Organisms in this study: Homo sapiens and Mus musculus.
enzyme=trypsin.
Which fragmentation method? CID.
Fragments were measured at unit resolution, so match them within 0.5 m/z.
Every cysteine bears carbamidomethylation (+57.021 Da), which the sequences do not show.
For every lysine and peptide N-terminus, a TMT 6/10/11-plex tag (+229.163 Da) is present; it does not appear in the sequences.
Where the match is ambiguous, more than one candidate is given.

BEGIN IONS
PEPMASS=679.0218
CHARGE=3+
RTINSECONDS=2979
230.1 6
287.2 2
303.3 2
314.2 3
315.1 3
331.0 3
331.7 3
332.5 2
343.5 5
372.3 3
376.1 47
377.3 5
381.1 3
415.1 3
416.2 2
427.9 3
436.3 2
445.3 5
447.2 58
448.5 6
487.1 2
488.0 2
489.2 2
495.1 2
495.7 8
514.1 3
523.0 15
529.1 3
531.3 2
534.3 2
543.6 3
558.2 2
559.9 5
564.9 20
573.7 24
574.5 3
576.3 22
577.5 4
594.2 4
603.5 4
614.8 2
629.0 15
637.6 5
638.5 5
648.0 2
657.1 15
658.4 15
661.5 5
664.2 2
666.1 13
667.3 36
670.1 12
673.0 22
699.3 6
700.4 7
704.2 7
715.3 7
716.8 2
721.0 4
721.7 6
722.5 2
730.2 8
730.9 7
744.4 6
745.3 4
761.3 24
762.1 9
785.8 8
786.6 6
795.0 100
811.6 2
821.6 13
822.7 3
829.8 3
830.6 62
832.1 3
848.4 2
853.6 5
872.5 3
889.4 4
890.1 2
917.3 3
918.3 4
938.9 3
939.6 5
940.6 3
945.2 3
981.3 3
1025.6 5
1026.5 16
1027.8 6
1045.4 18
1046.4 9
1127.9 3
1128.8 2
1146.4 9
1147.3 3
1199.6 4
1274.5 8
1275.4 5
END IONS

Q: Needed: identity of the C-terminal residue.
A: That is lysine (K).

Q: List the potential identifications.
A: GELWDSGATQGQEAK (firm, 99%)

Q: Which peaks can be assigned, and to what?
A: y1+ = 376.1; y1+ isotope = 377.3; y2+ = 447.2; y7++ = 495.7; b8++ = 523.0; b3+ = 529.1; y8++ = 531.3; y3-H2O+ = 558.2; b9-H2O++ = 564.9; b9++ = 573.7; y3+ = 576.3; b11++ = 666.1; parent-H2O+++ = 673.0; y4+ = 704.2; b4+ = 715.3; b12++ = 730.2; y5+ = 761.3; y5+ isotope = 762.1; b13-H2O++ = 785.8; b13++ = 795.0; b14++ = 830.6; y6+ = 889.4; b6+ = 917.3; b8+ = 1045.4; b8+ isotope = 1046.4; b9+ = 1146.4; b9+ isotope = 1147.3; b10+ = 1274.5; b10+ isotope = 1275.4